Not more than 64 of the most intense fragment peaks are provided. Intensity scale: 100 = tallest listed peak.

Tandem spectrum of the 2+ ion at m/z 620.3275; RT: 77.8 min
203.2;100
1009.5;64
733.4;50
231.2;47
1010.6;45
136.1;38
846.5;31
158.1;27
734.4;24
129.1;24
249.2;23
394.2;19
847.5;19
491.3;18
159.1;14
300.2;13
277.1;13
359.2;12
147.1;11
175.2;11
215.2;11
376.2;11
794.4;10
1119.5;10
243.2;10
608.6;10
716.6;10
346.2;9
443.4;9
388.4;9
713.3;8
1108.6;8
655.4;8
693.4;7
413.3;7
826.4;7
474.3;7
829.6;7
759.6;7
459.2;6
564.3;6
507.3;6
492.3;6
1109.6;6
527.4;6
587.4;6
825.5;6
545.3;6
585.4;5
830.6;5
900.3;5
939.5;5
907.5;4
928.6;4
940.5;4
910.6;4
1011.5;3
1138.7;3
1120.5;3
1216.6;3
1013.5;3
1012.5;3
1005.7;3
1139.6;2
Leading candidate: MVYLLECLQK
Reliability: 99%
Alternatives: -
Modified residues: none | Share of listed intensity explained: 62% | Bonds covered: 7 of 9 | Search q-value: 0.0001 | Measured neutral mass: 1238.640 Da
Marked peaks:
129.1  y1-18
136.1  Y immonium
147.1  y1
203.2  a2
231.2  b2
376.2  b3-18
388.4  y3
394.2  b3
474.3  y4-17
491.3  y4
492.3  y4 13C
507.3  b4
733.4  y6
734.4  y6 13C
829.6  y7-17
846.5  y7
847.5  y7 13C
1009.5  y8
1010.6  y8 13C
1108.6  y9
1109.6  y9 13C

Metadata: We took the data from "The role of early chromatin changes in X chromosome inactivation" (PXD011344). The biological material was derived from Mus musculus. The study examines the order of chromatin and transcription changes during X chromosome loss of activity, induced by doxycycline-driven Xist expression in female mouse embryonic stem cells. To find HDAC3 interaction partners, anti-FLAG immunoprecipitations from endogenously 3xFLAG-tagged HDAC3 cells were compared with untagged parental cells by label-free mass spectrometry, in five replicates each. The sample: strain: TX1072 female embryonic stem cell line or derived clone; material: embryonic stem cell nuclear extract; extract: anti-FLAG immunoprecipitation, on-bead digest. Proteins were proteolysed with trypsin. The instrument in this experiment was Orbitrap Fusion; ions were fragmented by HCD. Low-resolution MS/MS; allow 0.5 m/z on fragment masses.